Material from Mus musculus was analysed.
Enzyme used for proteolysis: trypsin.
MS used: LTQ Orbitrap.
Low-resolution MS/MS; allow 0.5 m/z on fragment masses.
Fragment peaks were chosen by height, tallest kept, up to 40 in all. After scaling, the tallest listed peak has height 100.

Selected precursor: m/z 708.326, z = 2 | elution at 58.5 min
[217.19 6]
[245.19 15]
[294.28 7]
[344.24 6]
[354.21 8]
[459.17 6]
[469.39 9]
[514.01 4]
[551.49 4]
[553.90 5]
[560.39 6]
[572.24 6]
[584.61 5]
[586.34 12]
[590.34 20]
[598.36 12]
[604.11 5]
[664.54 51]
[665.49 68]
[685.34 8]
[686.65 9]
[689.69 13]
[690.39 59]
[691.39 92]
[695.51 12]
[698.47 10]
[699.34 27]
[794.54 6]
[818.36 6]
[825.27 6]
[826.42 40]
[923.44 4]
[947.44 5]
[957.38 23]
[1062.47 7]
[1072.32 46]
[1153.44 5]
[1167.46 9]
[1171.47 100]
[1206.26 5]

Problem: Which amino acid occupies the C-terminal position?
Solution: Lysine [K].

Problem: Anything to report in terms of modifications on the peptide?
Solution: Yes. Modification(s): a heavy SILAC label on K13.

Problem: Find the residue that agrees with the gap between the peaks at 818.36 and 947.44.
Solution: The spacing of 129.08 matches glutamate (E), whose residue mass is 129.04.

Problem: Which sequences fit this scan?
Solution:
1) IMVDMLDEDGSGK(+6.02) (confidence 0.99)

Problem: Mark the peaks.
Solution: 1171.47 is y11, 1072.32 is y10, 826.42 is y8, 699.34 is parent-H2O^2, 957.38 is y9, 590.34 is b5, 245.19 is b2, 598.36 is y6, 586.34 is y11^2, 469.39 is y5, 685.34 is b6-H2O, 354.21 is y4, 1062.47 is b9, 818.36 is b7, 459.17 is b4, 572.24 is b5-H2O, 344.24 is b3, 217.19 is a2, 1153.44 is y11-H2O, 947.44 is b8

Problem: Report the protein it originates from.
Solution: Calpain-2 catalytic subunit (Capn2, O08529), residues 579 to 591.

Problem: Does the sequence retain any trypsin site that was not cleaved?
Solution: No.